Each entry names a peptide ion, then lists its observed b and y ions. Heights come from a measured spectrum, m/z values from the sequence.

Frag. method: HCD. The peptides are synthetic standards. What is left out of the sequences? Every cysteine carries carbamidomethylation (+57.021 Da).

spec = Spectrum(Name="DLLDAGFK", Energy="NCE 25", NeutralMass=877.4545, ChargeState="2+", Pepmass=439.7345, ions=[(147.113, 2, "y(1)"), (229.118, 32, "b(2)"), (294.181, 2, "y(2)"), (325.679, 2, "y(6)(2+)"), (342.202, 2, "b(3)"), (351.203, 4, "y(3)"), (382.221, 2, "y(7)(2+)"), (422.240, 17, "y(4)"), (457.229, 1, "b(4)"), (528.266, 1, "b(5)"), (537.267, 38, "y(5)"), (585.288, 1, "b(6)"), (650.351, 100, "y(6)"), (763.435, 1, "y(7)")])

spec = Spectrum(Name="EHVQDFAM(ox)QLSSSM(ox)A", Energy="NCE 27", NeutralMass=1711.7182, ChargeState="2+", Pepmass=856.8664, ions=[(237.090, 100, "y(2)"), (267.109, 32, "b(2)"), (324.122, 65, "y(3)"), (366.177, 29, "b(3)"), (411.154, 35, "y(4)"), (487.705, 13, "b(8)(2+)"), (494.236, 20, "b(4)"), (498.186, 54, "y(5)"), (551.735, 39, "b(9)(2+)"), (608.277, 33, "b(10)(2+)"), (609.263, 24, "b(5)"), (611.271, 26, "y(6)"), (651.793, 17, "b(11)(2+)"), (739.329, 18, "y(7)"), (756.331, 33, "b(6)"), (827.368, 51, "b(7)"), (886.365, 8, "y(8)"), (957.402, 9, "y(9)"), (974.404, 40, "b(8)"), (1102.462, 75, "b(9)"), (1215.546, 94, "b(10)"), (1302.578, 39, "b(11)"), (1389.610, 13, "b(12)")])

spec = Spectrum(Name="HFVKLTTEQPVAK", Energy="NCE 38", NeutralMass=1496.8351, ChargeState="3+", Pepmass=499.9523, ions=[(147.113, 43, "y(1)"), (207.639, 1, "y(4)(2+)"), (218.150, 65, "y(2)"), (285.135, 100, "b(2)"), (313.195, 12, "b(5)(2+)"), (317.218, 9, "y(3)"), (363.719, 3, "b(6)(2+)"), (384.203, 41, "b(3)"), (414.271, 93, "y(4)"), (478.764, 7, "b(8)(2+)"), (512.298, 11, "b(4)"), (542.330, 6, "y(5)"), (542.793, 14, "b(9)(2+)"), (557.827, 2, "y(10)(2+)"), (591.319, 7, "b(10)(2+)"), (607.361, 14, "y(11)(2+)"), (625.382, 6, "b(5)"), (671.372, 17, "y(6)"), (726.430, 4, "b(6)"), (772.420, 21, "y(7)"), (873.468, 18, "y(8)"), (956.520, 3, "b(8)"), (986.552, 9, "y(9)"), (1084.579, 7, "b(9)"), (1114.647, 2, "y(10)")])

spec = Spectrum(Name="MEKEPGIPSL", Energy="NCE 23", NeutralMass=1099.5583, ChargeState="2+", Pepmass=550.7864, ions=[(132.102, 2, "y(1)"), (219.134, 3, "y(2)"), (261.090, 7, "b(2)"), (316.187, 100, "y(3)"), (389.185, 2, "b(3)"), (393.197, 2, "b(7)(2+)"), (429.271, 1, "y(4)"), (441.723, 6, "b(8)(2+)"), (485.239, 7, "b(9)(2+)"), (486.292, 1, "y(5)"), (518.228, 8, "b(4)"), (583.345, 7, "y(6)"), (615.281, 1, "b(5)"), (672.302, 1, "b(6)"), (712.388, 1, "y(7)"), (785.386, 88, "b(7)"), (840.483, 12, "y(8)"), (882.439, 1, "b(8)"), (969.525, 7, "y(9)")])

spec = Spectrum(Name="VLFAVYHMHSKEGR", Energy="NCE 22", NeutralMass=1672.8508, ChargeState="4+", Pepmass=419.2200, ions=[(175.119, 1, "y(1)"), (213.160, 13, "b(2)"), (232.140, 2, "y(2)"), (288.659, 2, "y(5)(2+)"), (327.828, 1, "y(8)(3+)"), (357.188, 1, "y(6)(2+)"), (361.183, 1, "y(3)"), (382.182, 2, "y(9)(3+)"), (415.205, 13, "y(10)(3+)"), (422.708, 3, "y(7)(2+)"), (431.265, 1, "b(4)"), (438.884, 13, "y(11)(3+)"), (481.252, 1, "b(8)(2+)"), (487.907, 100, "y(12)(3+)"), (489.278, 1, "y(4)"), (491.238, 12, "y(8)(2+)"), (525.601, 25, "y(13)(3+)"), (572.769, 28, "y(9)(2+)"), (576.310, 2, "y(5)"), (622.304, 40, "y(10)(2+)"), (657.822, 48, "y(11)(2+)"), (713.369, 2, "y(6)"), (731.356, 8, "y(12)(2+)"), (844.409, 2, "y(7)")])

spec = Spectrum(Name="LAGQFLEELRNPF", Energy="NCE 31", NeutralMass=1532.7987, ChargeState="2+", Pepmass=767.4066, ions=[(166.086, 2, "y(1)"), (185.128, 62, "b(2)"), (242.150, 12, "b(3)"), (263.139, 96, "y(2)"), (370.208, 28, "b(4)"), (377.182, 11, "y(3)"), (509.272, 1, "y(8)(2+)"), (517.277, 20, "b(5)"), (533.283, 47, "y(4)"), (579.319, 3, "b(10)(2+)"), (582.806, 2, "y(9)(2+)"), (630.361, 4, "b(6)"), (636.341, 5, "b(11)(2+)"), (646.367, 46, "y(5)"), (759.404, 4, "b(7)"), (775.410, 55, "y(6)"), (888.446, 4, "b(8)"), (904.452, 100, "y(7)"), (1001.530, 3, "b(9)"), (1017.536, 100, "y(8)"), (1157.631, 15, "b(10)"), (1164.605, 96, "y(9)"), (1271.674, 35, "b(11)"), (1292.663, 5, "y(10)"), (1349.685, 31, "y(11)"), (1420.722, 9, "y(12)")])

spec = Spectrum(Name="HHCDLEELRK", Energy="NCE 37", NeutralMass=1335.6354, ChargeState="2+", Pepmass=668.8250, ions=[(147.113, 17, "y(1)"), (275.125, 72, "b(2)"), (416.298, 23, "y(3)"), (600.296, 67, "y(9)(2+)"), (787.467, 40, "y(6)"), (902.494, 34, "y(7)"), (1062.525, 100, "y(8)"), (1199.584, 26, "y(9)")])

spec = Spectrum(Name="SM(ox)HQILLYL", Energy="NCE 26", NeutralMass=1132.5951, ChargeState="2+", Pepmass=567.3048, ions=[(132.102, 24, "y(1)"), (295.165, 86, "y(2)"), (363.684, 8, "b(6)(2+)"), (372.134, 2, "b(3)"), (408.249, 5, "y(3)"), (420.226, 14, "b(7)(2+)"), (500.192, 10, "b(4)"), (501.758, 12, "b(8)(2+)"), (521.333, 1, "y(4)"), (613.276, 21, "b(5)"), (726.360, 59, "b(6)"), (839.444, 100, "b(7)"), (1002.508, 32, "b(8)")])

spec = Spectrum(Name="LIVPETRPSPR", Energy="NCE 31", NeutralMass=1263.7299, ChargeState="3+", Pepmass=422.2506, ions=[(175.119, 10, "y(1)"), (227.175, 20, "b(2)"), (357.206, 16, "y(6)(2+)"), (359.204, 3, "y(3)"), (421.728, 12, "y(7)(2+)"), (456.257, 4, "y(4)"), (470.254, 77, "y(8)(2+)"), (519.788, 100, "y(9)(2+)"), (576.330, 23, "y(10)(2+)")])

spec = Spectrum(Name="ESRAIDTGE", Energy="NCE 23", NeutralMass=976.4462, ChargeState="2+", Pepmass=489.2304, ions=[(148.060, 88, "y(1)"), (205.082, 100, "y(2)"), (217.082, 7, "b(2)"), (306.130, 31, "y(3)"), (373.183, 2, "b(3)"), (387.193, 7, "b(7)(2+)"), (415.704, 11, "b(8)(2+)"), (421.157, 17, "y(4)"), (424.709, 2, "y(8)(2+)"), (444.220, 5, "b(4)"), (534.241, 2, "y(5)"), (557.304, 44, "b(5)"), (672.331, 57, "b(6)"), (773.379, 73, "b(7)"), (830.400, 84, "b(8)"), (848.411, 3, "y(8)")])

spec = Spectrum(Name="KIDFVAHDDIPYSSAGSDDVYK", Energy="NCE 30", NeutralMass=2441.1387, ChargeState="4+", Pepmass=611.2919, ions=[(147.113, 9, "y(1)"), (242.186, 2, "b(2)"), (310.176, 14, "y(2)"), (357.213, 2, "b(3)"), (363.669, 2, "y(6)(2+)"), (406.227, 3, "b(7)(2+)"), (409.245, 6, "y(3)"), (417.884, 2, "b(11)(3+)"), (427.698, 3, "y(8)(2+)"), (463.740, 2, "b(8)(2+)"), (471.214, 3, "y(9)(2+)"), (501.249, 2, "b(13)(3+)"), (504.282, 2, "b(4)"), (521.254, 39, "b(9)(2+)"), (577.796, 100, "b(10)(2+)"), (603.350, 4, "b(5)"), (626.322, 42, "b(11)(2+)"), (639.298, 11, "y(5)"), (640.299, 3, "b(18)(3+)"), (674.387, 2, "b(6)"), (707.854, 20, "b(12)(2+)"), (726.330, 16, "y(6)"), (751.370, 8, "b(13)(2+)"), (783.352, 82, "y(7)"), (794.886, 5, "b(14)(2+)"), (811.446, 2, "b(7)"), (854.389, 21, "y(8)"), (941.421, 15, "y(9)"), (1028.453, 8, "y(10)"), (1041.500, 4, "b(9)"), (1154.584, 17, "b(10)")])

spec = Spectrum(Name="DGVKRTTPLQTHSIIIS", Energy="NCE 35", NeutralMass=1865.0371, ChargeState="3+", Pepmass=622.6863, ions=[(106.050, 23, "y(1)"), (110.071, 23, "imm H"), (173.056, 1, "b(2)"), (219.134, 29, "y(2)"), (272.124, 2, "b(3)"), (332.218, 1, "y(3)"), (379.711, 4, "b(7)(2+)"), (428.238, 1, "b(8)(2+)"), (484.780, 2, "b(9)(2+)"), (548.809, 5, "b(10)(2+)"), (556.320, 1, "b(5)"), (599.333, 10, "b(11)(2+)"), (667.862, 33, "b(12)(2+)"), (711.378, 100, "b(13)(2+)"), (758.416, 6, "b(7)"), (767.920, 57, "b(14)(2+)"), (824.462, 41, "b(15)(2+)"), (881.005, 3, "b(16)(2+)"), (968.552, 2, "b(9)"), (1096.611, 4, "b(10)"), (1197.659, 4, "b(11)")])

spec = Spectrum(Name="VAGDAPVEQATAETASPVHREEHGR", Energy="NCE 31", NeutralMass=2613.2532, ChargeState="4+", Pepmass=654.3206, ions=[(171.113, 7, "b(2)"), (175.119, 10, "y(1)"), (228.134, 12, "b(3)"), (369.199, 5, "y(3)"), (498.242, 5, "y(4)"), (502.247, 8, "y(13)(3+)"), (511.251, 19, "b(6)"), (525.926, 7, "y(14)(3+)"), (558.786, 18, "y(9)(2+)"), (602.302, 38, "y(10)(2+)"), (637.821, 40, "y(11)(2+)"), (688.345, 60, "y(12)(2+)"), (752.866, 100, "y(13)(2+)"), (788.385, 75, "y(14)(2+)"), (796.383, 10, "y(22)(3+)"), (815.390, 7, "y(23)(3+)"), (838.909, 52, "y(15)(2+)"), (867.421, 9, "b(9)"), (874.427, 41, "y(16)(2+)"), (938.456, 8, "y(17)(2+)"), (938.458, 8, "b(10)"), (1039.505, 8, "b(11)")])